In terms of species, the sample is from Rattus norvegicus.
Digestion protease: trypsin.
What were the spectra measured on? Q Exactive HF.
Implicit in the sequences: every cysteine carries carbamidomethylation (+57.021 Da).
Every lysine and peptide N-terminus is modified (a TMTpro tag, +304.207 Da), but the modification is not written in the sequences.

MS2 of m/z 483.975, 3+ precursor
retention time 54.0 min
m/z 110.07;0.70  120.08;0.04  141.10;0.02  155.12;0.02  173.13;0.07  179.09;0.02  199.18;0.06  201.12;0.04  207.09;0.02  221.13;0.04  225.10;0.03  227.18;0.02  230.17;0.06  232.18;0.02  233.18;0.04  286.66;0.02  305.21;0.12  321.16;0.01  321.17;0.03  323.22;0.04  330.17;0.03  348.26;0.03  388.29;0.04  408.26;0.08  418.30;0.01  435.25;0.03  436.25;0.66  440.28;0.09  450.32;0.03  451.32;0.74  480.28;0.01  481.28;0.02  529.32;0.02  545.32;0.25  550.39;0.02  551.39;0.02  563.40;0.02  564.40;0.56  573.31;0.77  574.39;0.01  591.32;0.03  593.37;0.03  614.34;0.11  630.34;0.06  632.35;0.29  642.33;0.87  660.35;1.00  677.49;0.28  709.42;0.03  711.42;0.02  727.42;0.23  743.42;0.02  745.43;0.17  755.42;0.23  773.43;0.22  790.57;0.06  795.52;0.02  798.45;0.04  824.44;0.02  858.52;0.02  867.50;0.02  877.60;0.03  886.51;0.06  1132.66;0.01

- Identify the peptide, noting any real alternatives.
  {"MHSLLIK": "99%"}

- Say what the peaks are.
  * 110.07 = H immonium
* 173.13 = internal SL-CO
* 199.18 = internal LL-CO
* 201.12 = internal SL
* 207.09 = internal HS-H2O
* 225.10 = internal HS
* 227.18 = internal LL
* 305.21 = whole tag
* 408.26 = a1
* 436.25 = b1
* 451.32 = y1
* 545.32 = a2
* 564.40 = y2
* 573.31 = b2
* 632.35 = a3
* 642.33 = b3-H2O
* 660.35 = b3
* 677.49 = y3
* 745.43 = a4
* 755.42 = b4-H2O
* 773.43 = b4
* 790.57 = y4
* 858.52 = a5
* 877.60 = y5
* 886.51 = b5

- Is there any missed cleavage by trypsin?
  No, none.

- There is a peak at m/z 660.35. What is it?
  At m/z 660.35 the ion is b3, which denotes the first 3 residues (MHS), charge 1+.